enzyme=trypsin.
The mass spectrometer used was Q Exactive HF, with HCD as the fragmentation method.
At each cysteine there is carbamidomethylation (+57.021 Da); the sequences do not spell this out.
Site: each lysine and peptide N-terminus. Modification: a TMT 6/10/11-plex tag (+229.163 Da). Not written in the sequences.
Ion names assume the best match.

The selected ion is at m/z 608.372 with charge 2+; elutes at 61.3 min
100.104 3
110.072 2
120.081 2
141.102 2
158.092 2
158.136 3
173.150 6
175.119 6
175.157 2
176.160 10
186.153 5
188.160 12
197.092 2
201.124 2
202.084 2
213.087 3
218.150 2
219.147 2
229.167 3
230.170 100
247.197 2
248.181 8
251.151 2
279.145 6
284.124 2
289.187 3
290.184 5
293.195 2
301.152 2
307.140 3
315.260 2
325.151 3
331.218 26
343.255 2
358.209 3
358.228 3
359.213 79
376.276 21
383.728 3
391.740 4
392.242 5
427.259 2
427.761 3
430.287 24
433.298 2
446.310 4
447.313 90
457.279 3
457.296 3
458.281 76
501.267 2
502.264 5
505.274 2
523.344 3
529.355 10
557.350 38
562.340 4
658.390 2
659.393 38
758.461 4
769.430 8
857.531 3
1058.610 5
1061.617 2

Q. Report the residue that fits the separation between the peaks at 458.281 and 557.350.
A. The separation is 99.069, consistent with valine (V) at residue mass 99.068.

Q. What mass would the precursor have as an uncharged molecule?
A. Take the m/z, subtract 1.00728, multiply what remains by 2, and you get 1214.729 Da.

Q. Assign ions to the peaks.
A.
internal PD 213.087
whole tag 230.170
internal PDA 284.124
a1 331.218
b1 359.213
y1 376.276
a2 430.287
y2 447.313
b2 458.281
a3 529.355
b3 557.350
y3 562.340
y4 659.393
y5 758.461
b5 769.430
y6 857.531

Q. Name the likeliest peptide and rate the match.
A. EVVPDAK [secure]

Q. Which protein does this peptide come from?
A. 1-phosphatidylinositol 4-kinase (EHUX00137_LOCUS31844, A0A7S3T438), residues 176 to 182; number of other genes with the same peptide: 2.

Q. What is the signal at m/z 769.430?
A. At m/z 769.430 the ion is b5, which denotes the first 5 residues (EVVPD), charge 1+.

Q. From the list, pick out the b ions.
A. b1, b2, b3 and b5.